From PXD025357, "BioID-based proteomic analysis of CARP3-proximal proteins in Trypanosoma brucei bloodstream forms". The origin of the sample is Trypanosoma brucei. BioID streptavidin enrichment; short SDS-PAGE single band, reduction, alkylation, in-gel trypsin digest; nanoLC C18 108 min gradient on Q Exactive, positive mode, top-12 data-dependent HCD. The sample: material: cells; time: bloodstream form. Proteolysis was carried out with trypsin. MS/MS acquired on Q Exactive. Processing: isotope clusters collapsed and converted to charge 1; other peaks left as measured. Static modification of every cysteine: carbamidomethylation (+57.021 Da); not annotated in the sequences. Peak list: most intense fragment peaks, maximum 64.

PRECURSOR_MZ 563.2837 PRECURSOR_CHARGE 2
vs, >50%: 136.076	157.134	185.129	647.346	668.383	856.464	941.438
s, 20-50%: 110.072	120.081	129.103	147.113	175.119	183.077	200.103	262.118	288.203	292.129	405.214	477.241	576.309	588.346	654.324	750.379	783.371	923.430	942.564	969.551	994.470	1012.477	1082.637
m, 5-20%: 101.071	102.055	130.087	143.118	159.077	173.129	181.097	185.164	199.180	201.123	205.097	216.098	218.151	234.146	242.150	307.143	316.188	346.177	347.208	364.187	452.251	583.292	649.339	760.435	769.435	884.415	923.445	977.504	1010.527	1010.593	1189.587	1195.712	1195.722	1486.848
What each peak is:
  102.055 imm. E
  120.081 imm. F
  129.103 y1-H2O
  130.087 y1-NH3
  147.113 y1
  157.134 a2
  185.129 b2
  201.123 y2-NH3
  218.151 y2
  242.150 b3
  347.208 y3-H2O
  452.251 y4
  583.292 y5
  654.324 y6
  783.371 y7
  884.415 y8
  923.430 y9-H2O
  941.438 y9
  994.470 y10-H2O
  1012.477 y10
Putative peptide: LAGTEAMSFAK
Reliability: high, 99%
PTMs: none | Chemical formula: C49H80N12O16S | Calculated monoisotopic mass: 1124.5536 Da | Precursor error: -0.7 ppm | Explained intensity: 38% | Protein: C2HC/C3H-type domain-containing protein (Tb10.05.0060, Q388N7) | Position in protein: 628-638